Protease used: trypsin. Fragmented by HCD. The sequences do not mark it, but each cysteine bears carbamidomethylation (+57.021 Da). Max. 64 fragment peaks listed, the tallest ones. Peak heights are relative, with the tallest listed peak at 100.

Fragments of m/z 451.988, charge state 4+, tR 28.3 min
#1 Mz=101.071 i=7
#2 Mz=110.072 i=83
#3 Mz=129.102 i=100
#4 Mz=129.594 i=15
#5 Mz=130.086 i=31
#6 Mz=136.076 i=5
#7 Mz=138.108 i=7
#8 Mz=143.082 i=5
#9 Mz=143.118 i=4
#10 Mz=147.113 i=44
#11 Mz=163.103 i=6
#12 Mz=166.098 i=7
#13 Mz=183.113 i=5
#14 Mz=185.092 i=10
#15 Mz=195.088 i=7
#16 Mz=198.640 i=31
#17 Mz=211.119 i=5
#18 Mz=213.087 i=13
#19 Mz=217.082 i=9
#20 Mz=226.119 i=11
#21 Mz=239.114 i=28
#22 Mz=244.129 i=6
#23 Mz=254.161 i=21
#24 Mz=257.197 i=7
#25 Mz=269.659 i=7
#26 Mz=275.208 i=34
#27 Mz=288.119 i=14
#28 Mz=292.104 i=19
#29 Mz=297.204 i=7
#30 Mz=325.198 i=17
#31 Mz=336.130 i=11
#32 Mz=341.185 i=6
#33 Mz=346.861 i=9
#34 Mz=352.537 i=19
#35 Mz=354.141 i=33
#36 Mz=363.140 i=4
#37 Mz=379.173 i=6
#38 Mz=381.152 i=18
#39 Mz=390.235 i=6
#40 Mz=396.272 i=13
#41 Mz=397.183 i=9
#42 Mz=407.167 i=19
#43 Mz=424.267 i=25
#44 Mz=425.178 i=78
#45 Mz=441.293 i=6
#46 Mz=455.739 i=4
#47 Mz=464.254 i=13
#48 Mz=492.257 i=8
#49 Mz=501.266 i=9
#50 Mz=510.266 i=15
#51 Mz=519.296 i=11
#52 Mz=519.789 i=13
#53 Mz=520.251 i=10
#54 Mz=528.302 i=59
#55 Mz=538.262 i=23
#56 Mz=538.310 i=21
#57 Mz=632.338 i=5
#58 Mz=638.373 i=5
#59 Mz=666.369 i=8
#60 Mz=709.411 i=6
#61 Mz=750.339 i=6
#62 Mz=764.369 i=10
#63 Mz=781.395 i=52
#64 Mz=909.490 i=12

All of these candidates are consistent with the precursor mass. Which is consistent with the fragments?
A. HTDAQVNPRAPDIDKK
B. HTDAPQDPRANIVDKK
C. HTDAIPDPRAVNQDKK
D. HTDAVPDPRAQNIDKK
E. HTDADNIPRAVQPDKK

Candidate C. How many b and y ions does each candidate match? 7 for A, 7 for B, 12 for C, 7 for D and 8 for E.

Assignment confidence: secure
Labelled peaks: 147.113 = y1, 275.208 = y2, 138.108 = y2^2, 390.235 = y3, 632.338 = y5, 528.302 = y9^2, 352.537 = y9^3, 239.114 = b2, 354.141 = b3, 425.178 = b4, 538.262 = b5, 750.339 = b7, 129.102 = y1-H2O, 130.086 = y1-NH3, 257.197 = y2-H2O, 129.594 = y2-NH3^2, 501.266 = y4-NH3, 519.296 = y9-H2O^2, 519.789 = y9-NH3^2, 336.130 = b3-H2O, 407.167 = b4-H2O, 520.251 = b5-H2O, 211.119 = a2, 397.183 = a4, 510.266 = a5, 185.092 = internal PD-CO, 213.087 = internal PD, 217.082 = internal TD, 244.129 = internal DK, 254.161 = internal PR, 288.119 = internal TDA, 325.198 = internal PRA, 424.267 = internal PRAV, 538.310 = internal PRAVN, 666.369 = internal PRAVNQ, 101.071 = immonium Q, 110.072 = immonium H